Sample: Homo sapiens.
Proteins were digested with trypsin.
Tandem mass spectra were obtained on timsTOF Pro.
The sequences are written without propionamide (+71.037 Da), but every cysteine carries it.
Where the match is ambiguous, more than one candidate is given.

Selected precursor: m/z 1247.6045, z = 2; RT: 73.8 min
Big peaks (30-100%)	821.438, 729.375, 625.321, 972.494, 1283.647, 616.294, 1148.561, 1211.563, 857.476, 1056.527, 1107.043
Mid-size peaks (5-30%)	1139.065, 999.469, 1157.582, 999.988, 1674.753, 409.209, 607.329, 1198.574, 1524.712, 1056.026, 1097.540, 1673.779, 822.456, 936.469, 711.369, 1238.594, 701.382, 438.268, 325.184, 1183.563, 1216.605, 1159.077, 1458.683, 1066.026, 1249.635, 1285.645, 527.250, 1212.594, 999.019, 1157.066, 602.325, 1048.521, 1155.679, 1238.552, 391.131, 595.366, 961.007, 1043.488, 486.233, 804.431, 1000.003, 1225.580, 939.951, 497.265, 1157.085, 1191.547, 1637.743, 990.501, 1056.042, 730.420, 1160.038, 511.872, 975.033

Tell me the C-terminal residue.
Tyrosine (Y)

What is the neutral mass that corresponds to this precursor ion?
By the relation M = (m/z − 1.00728) × 2, M is 2493.194 Da.

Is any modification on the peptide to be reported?
The answer is no.

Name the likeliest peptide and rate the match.
GAVTSEALKDPDVCTDPVQLTTY
Estimated probability: 99%
Other possibilities: none

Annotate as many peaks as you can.
int CTD at 391.131, y4 at 497.265, b6-H2O at 527.250, b7 at 616.294, y5 at 625.321, a8 at 701.382, b8-H2O at 711.369, b8 at 729.375, y7 at 821.438, b9 at 857.476, y8 at 936.469, y16++ at 939.951, b10 at 972.494, b19++ at 999.469, b20++ at 1056.026, b20++ isotope at 1056.527, b21-H2O++ at 1097.540, b22-NH3++ at 1148.561, b22++ at 1157.066, y21++ at 1183.563, y10 at 1211.563, prec-H2O++ at 1238.594, b13 at 1283.647, y14 at 1637.743, b16 at 1673.779

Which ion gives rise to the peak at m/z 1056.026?
Ion b20++ is the peak at m/z 1056.026: the first 20 residues (GAVTSEALKDPDVCTDPVQL), charge 2+.

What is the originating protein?
Large ribosomal subunit protein mL54 (MRPL54, Q6P161), residues 49 to 71.

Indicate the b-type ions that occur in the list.
b7, b8, b9, b10, b13, b16, b19, b20 and b22.

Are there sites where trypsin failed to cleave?
Missed cleavages: 1; C-terminal to K9.